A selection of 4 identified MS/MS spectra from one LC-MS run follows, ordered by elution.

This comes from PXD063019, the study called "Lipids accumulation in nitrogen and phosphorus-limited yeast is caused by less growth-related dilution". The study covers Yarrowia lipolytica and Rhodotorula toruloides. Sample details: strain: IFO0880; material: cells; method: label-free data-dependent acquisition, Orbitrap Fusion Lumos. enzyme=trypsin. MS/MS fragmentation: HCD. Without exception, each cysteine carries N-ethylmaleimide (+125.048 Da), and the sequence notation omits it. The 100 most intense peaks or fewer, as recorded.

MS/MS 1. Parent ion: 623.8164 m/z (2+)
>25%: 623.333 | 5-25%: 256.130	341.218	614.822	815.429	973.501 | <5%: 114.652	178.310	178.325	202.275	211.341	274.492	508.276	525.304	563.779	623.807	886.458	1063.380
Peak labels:
y3+ +PPK	341.22
y8+	815.43
y9+ +A	886.46
y10+ +S	973.50
b3-H2O+	256.13
parent-H2O++	614.82
Peptide: SSVSATTSNAPPK
Probability: 90%

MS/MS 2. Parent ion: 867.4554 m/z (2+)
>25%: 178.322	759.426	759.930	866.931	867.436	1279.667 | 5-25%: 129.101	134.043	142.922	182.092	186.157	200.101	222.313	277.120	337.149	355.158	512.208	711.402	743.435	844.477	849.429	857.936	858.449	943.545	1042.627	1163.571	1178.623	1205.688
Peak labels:
y7+	743.44
y8+ +T	844.48
y9+ +V	943.55
y10+ +V	1042.63
y11+ +Y	1205.69
b2+ +QA	200.10
b2-H2O+	182.09
b7-NH3+	512.21
parent-H2O++	858.45
Peptide: QASGGGAYVVTPLDITGK
Probability: 90%

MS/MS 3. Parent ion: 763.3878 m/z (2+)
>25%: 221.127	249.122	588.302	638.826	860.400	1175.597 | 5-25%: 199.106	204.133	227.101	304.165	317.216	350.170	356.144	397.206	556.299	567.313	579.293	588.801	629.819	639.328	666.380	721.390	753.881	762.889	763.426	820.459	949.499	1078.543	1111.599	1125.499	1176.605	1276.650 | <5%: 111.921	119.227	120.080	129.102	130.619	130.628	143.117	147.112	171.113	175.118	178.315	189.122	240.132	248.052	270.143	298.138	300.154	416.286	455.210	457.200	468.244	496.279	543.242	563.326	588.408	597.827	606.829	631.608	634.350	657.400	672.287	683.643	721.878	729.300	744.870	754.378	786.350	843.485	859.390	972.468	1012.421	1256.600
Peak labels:
y1+ +K	147.11
y2+ +G	204.13
y3+ +L	317.22
y4+ +V	416.29
y5+ +M(+15.99)	563.33
y7+ +SA	721.39
y8+ +V	820.46
y9+ +E	949.50
y10+ +E	1078.54
y11+ +P	1175.60
y11++	588.30
y12+ +T	1276.65
y12++	638.83
b2+ +TF	249.12
b3+ +T	350.17
y1-H2O+	129.10
y11-CH4SO+	1111.60
y11-CH4SO++	556.30
y11-H2O++	579.29
y12-CH4SO++	606.83
y12-H2O++	629.82
a2+	221.13
parent-H2O++	753.88
int LG-CO	143.12
int LG	171.11
int TP	199.11
int PE	227.10
int PEE	356.14
int PEEV	455.21
imm. F	120.08
y11++ isotope	588.80
y12++ isotope	639.33
parent-H2O++ isotope	754.38
y11+ isotope	1176.61
Peptide: TFTPEEVSAM(+15.99)VLGK picked at isotope +1
Probability: 99%

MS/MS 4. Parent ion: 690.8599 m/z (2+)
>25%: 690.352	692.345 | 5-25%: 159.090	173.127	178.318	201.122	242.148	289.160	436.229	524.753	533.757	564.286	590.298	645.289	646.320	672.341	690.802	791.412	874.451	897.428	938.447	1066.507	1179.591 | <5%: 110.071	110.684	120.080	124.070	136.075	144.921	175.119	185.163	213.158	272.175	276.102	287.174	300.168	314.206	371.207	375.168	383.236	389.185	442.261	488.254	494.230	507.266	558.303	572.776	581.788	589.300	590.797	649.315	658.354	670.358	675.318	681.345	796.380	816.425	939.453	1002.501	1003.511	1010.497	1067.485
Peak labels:
y1+ +R	175.12
y3+ +GG	289.16
y4+ +F	436.23
y5+ +A	507.27
y6+ +G	564.29
y8+ +VQ	791.41
y9+ +M(+15.99)	938.45
y10+ +Q	1066.51
y10++	533.76
y11+ +L	1179.59
y11++	590.30
b2+ +SI	201.12
b3+ +L	314.21
b4+ +Q	442.26
b5+ +M(+15.99)	589.30
b7+ +VQ	816.43
y7-NH3+	675.32
y9-CH4SO+	874.45
y10-CH4SO+	1002.50
y11-CH4SO++	558.30
y11-NH3++	581.79
b6-H2O+	670.36
a2+	173.13
parent-CH4SO++	658.35
parent-H2O++	681.35
parent++	690.35
int LQ	242.15
int QM(+15.99)	276.10
int QM(+15.99)V	375.17
int LQM(+15.99)	389.19
int LQM(+15.99)V	488.25
imm. F	120.08
y11++ isotope	590.80
y9+ isotope	939.45
y10-CH4SO+ isotope	1003.51
Peptide: SILQM(+15.99)VQGAFGGR picked at isotope +1
Probability: 99%